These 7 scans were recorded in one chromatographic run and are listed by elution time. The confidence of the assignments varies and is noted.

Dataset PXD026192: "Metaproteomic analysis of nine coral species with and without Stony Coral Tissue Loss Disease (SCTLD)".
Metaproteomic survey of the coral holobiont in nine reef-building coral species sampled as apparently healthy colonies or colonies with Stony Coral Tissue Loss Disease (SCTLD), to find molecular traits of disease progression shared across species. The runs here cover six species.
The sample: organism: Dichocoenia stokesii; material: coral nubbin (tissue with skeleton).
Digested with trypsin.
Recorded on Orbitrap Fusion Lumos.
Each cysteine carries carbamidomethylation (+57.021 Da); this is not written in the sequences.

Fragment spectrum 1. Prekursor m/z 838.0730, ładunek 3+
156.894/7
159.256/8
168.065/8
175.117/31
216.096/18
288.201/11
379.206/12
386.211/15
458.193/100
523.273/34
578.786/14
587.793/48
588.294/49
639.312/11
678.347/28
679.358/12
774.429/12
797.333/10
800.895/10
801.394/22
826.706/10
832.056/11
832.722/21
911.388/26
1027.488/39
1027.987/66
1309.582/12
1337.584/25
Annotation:
* 175.117 = y1+
* 678.347 = y6+
* 523.273 = y9++
* 587.793 = y10++
* 800.895 = y14++
* 1027.488 = y18++
* 458.193 = b4+
* 797.333 = b7+
* 911.388 = b8+
* 1337.584 = b12+
* 578.786 = y10-H2O++
* 832.056 = p-NH3+++
* 588.294 = y10++ isotope
* 801.394 = y14++ isotope
* 1027.987 = y18++ isotope
Best candidate: GRDEPNQNPTLDEPNRPATSFR via the M+1 peak
Assignment confidence: very likely
Elemental formula: C104H163N35O38

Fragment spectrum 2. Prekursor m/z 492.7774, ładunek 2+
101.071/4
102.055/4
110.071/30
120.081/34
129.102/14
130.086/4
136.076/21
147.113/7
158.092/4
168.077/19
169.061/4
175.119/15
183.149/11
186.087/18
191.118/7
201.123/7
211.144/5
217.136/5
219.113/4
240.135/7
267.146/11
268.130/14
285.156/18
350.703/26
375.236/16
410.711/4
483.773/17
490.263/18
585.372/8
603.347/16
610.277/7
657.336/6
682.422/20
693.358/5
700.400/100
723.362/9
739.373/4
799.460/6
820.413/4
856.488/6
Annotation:
* 175.119 = y1+
* 375.236 = y3+
* 490.263 = y4+
* 603.347 = y5+
* 700.400 = y6+
* 350.703 = y6++
* 856.488 = y8+
* 186.087 = b2+
* 285.156 = b3+
* 168.077 = b2-H2O+
* 169.061 = b2-NH3+
* 267.146 = b3-H2O+
* 268.130 = b3-NH3+
* 101.071 = a1+
* 158.092 = a2+
* 483.773 = p-H2O++
* 183.149 = int(PL-CO)
* 201.123 = int(SL)
* 211.144 = int(PL)
Best candidate: QGVPLN(deam)SLR
Assignment confidence: near certain
Elemental formula: C42H73N13O14; Precursor error: +0.3 ppm

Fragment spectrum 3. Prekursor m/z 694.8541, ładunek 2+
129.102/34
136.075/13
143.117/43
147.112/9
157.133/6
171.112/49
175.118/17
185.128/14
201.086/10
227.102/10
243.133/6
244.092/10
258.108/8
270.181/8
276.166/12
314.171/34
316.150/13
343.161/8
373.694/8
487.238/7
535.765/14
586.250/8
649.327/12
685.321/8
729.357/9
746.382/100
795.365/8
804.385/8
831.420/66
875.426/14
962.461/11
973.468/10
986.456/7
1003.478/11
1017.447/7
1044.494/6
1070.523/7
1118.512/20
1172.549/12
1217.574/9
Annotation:
* 147.112 = y1+
* 831.420 = y9+
* 962.461 = y10+
* 185.128 = b2+
* 314.171 = b3+
* 129.102 = y1-H2O+
* 157.133 = a2+
* 258.108 = int(GAE)
Best candidate: IAELMPGSSGAEVK
Assignment confidence: likely

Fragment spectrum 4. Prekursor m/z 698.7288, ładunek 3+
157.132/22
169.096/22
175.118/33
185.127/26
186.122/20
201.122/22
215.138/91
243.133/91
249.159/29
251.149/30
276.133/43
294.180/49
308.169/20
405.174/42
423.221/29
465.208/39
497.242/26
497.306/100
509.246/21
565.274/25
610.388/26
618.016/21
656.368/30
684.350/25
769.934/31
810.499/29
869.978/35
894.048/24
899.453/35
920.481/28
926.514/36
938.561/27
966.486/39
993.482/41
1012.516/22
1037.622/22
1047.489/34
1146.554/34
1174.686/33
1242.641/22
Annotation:
* 497.306 = y5+
* 249.159 = y5++
* 610.388 = y6+
* 810.499 = y8+
* 938.561 = y9+
* 1037.622 = y10+
* 1174.686 = y11+
* 869.978 = y16++
* 926.514 = y17++
* 618.016 = y17+++
* 243.133 = b2+
* 920.481 = b8+
* 684.350 = b12-H2O++
* 215.138 = a2+
* 157.132 = int(LA-CO)
* 185.127 = int(LA)
* 201.122 = int(TV)
Best candidate: IELAE(me)HNVHVQTVLPGPVK
Assignment confidence: long shot

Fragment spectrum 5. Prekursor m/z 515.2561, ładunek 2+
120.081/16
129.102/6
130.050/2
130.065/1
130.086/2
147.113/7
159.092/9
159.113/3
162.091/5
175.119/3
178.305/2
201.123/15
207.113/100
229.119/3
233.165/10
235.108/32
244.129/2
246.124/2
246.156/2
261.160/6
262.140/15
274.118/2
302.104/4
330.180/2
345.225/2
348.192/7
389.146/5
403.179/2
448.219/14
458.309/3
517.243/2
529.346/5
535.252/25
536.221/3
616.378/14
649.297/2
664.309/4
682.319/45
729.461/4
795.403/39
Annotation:
* 147.113 = y1+
* 262.140 = y2+
* 448.219 = y3+
* 535.252 = y4+
* 682.319 = y5+
* 795.403 = y6+
* 235.108 = b2+
* 348.192 = b3+
* 129.102 = y1-H2O+
* 130.086 = y1-NH3+
* 244.129 = y2-H2O+
* 517.243 = y4-H2O+
* 664.309 = y5-H2O+
* 330.180 = b3-H2O+
* 207.113 = a2+
* 233.165 = int(FI-CO)
* 246.124 = int(SW-CO)
* 261.160 = int(FI)
* 274.118 = int(SW)
* 389.146 = int(SWN(deam))
* 120.081 = imm. F
* 159.092 = imm. W
Best candidate: SFIFSWN(deam)K
Assignment confidence: near certain
Elemental formula: C51H68N10O13; Precursor error: +0.9 ppm

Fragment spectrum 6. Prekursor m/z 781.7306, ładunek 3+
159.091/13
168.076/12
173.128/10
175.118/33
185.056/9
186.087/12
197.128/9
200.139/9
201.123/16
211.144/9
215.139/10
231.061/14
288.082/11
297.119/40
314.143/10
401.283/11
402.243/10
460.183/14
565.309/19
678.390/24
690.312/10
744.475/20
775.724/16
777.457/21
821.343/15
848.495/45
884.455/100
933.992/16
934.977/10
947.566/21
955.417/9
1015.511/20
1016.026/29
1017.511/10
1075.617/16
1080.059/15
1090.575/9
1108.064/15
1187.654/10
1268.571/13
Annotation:
* 175.118 = y1+
* 402.243 = y4+
* 565.309 = y5+
* 678.390 = y6+
* 777.457 = y7+
* 848.495 = y8+
* 947.566 = y9+
* 1075.617 = y10+
* 884.455 = y16++
* 933.992 = y17++
* 1015.511 = y18++
* 1108.064 = y20++
* 186.087 = b2+
* 314.143 = b3+
* 1268.571 = b11+
* 168.076 = b2-H2O+
* 297.119 = b3-NH3+
* 460.183 = b4-NH3+
* 775.724 = p-H2O+++
* 197.128 = int(VP)
Best candidate: QGQYVPMEIAEQVAVIYAGVR and a sodium ion in place of a proton (+21.982 Da), position not fixed by the fragments
Assignment confidence: very likely

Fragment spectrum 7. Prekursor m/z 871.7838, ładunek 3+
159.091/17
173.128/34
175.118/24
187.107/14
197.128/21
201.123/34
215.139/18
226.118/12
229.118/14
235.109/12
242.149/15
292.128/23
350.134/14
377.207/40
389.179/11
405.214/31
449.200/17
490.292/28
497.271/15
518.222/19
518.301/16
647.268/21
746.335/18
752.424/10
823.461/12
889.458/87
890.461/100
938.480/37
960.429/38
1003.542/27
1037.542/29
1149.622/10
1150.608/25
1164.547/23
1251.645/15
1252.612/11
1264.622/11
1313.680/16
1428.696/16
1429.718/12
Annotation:
* 377.207 = y3+
* 490.292 = y4+
* 752.424 = y6+
* 823.461 = y7+
* 938.480 = y8+
* 1037.542 = y9+
* 1251.645 = y11+
* 242.149 = b3+
* 405.214 = b4+
* 518.301 = b5+
* 1164.547 = b11+
* 226.118 = int(PGA)
* 292.128 = int(GAY)
* 350.134 = int(N(deam)AY)
* 518.222 = int(PGAYE)
* 647.268 = int(PGAYEE)
Best candidate: IGAYLPGAYEEVVDVVN(deam)AYVLTEK
Assignment confidence: very likely
Elemental formula: C121H185N25O39; Precursor error: +1.3 ppm